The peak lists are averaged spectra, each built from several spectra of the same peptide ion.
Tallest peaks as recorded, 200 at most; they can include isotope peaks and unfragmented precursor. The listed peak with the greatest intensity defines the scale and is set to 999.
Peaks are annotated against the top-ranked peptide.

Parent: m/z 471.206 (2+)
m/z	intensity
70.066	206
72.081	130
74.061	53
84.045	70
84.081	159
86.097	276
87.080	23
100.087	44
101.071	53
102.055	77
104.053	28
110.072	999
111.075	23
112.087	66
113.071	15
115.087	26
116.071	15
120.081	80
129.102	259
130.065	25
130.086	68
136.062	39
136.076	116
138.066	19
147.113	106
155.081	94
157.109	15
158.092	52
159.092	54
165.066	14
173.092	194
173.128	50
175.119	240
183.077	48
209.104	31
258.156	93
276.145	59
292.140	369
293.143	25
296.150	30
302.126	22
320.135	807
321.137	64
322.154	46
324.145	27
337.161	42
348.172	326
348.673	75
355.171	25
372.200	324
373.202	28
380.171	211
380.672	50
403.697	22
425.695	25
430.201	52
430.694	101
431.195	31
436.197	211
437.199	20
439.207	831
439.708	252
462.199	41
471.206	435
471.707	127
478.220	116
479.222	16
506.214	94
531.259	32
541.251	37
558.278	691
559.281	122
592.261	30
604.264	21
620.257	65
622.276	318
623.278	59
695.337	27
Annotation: y1 +R at 175.119, y2 +M[+15.9949] at 322.154, y3 +N at 436.197, y4 +W at 622.276, y5++ +H at 380.171, b2 +Q[-17.0265]A at 183.077, b3 +H at 320.135, b4 +W at 506.214, b5 +N at 620.257, y1-H2O at 157.109, y1-NH3 at 158.092, y2-CH4SO at 258.156, y3-CH4SO at 372.200, y4-CH4SO at 558.278, y4-H2O at 604.264, y5-CH4SO at 695.337, y5-CH4SO++ at 348.172, b2-H2O at 165.066, b3-H2O at 302.126, a1 at 84.045, a2 at 155.081, a3 at 292.140, a4 at 478.220, a5 at 592.261, precursor-CH4SO++ at 439.207, precursor-H2O++ at 462.199, precursor++ at 471.206, int. AH at 209.104, int. HW-CO at 296.150, int. HW at 324.145, imm M at 104.053, imm H at 110.072, imm R-NH3 at 112.087, imm W at 159.092, imm H M+1 at 111.075, a3 M+1 at 293.143, b3 M+1 at 321.137, y5-CH4SO++ M+1 at 348.673, y3-CH4SO M+1 at 373.202, y5++ M+1 at 380.672, y3 M+1 at 437.199, precursor-CH4SO++ M+1 at 439.708, precursor++ M+1 at 471.707, a4 M+1 at 479.222, y4-CH4SO M+1 at 559.281, y4 M+1 at 623.278
Top hit: Q[-17.0265]AHWNM[+15.9949]R
Confidence in the match: near certain
Other possibilities: n/a
Mods: cyclisation to pyroglutamate on Q1 and oxidation on M6; Formula: C40H56N14O11S; Theoretical neutral mass: 940.3974 Da; Matched intensity: 76%; Cleavages seen: 5 of 6; Protein match: DNA protection during starvation protein (dps, P0ABT2); Stretches of unproven order: Q1-A2

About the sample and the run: The specimen is from Escherichia coli. Ion dissociation was performed by HCD.